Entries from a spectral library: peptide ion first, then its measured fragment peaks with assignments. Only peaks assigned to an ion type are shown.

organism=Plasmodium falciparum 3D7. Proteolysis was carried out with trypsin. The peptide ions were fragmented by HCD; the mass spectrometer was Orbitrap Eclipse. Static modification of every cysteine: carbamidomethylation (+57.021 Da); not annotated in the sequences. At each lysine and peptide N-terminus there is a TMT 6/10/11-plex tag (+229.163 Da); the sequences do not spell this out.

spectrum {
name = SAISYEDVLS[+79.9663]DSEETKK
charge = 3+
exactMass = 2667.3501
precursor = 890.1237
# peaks
1477.835[9.5] y9-H3PO4 isotope; 1476.831[9.2] y9-H3PO4;
1392.695[7.3] b11-H3PO4 isotope; 1391.695[5.8] b11-H3PO4;
1364.750[6.4] y8-H3PO4 isotope; 1363.748[6.2] y8-H3PO4;
1207.634[24.6] b9; 1179.700[8.6] y6;
1094.558[14.1] b8; 995.489[62.3] b7;
963.625[6.6] y4; 880.463[12.7] b6;
857.466[14.0] precursor-H3PO4 3+; 834.583[8.1] y3;
788.956[18.3] y10-H3PO4 2+ isotope; 788.455[11.5] y10-H3PO4 2+;
751.420[12.3] b5; 739.422[10.1] y9-H3PO4 2+ isotope;
738.920[9.6] y9-H3PO4 2+; 733.535[5.8] y2;
733.409[6.4] b5-H2O; 723.425[6.5] a5;
647.867[5.9] y7 2+; 590.354[34.2] y6 2+;
588.356[35.1] b4; 570.346[9.7] b4-H2O;
501.324[42.2] b3; 495.173[5.4] internal-SYED;
482.316[8.0] y4 2+; 473.329[14.5] a3;
417.795[9.3] y3 2+; 408.141[6.8] internal-YED;
388.240[59.5] b2; 376.276[31.6] y1;
360.245[18.2] a2; 317.203[29.9] b1;
289.208[11.5] a1; 251.103[6.5] internal-SY;
230.170[100.0] intact tag; 223.108[10.2] internal-SY-CO;
136.076[12.1] imm. Y
}
Confidence: 0.99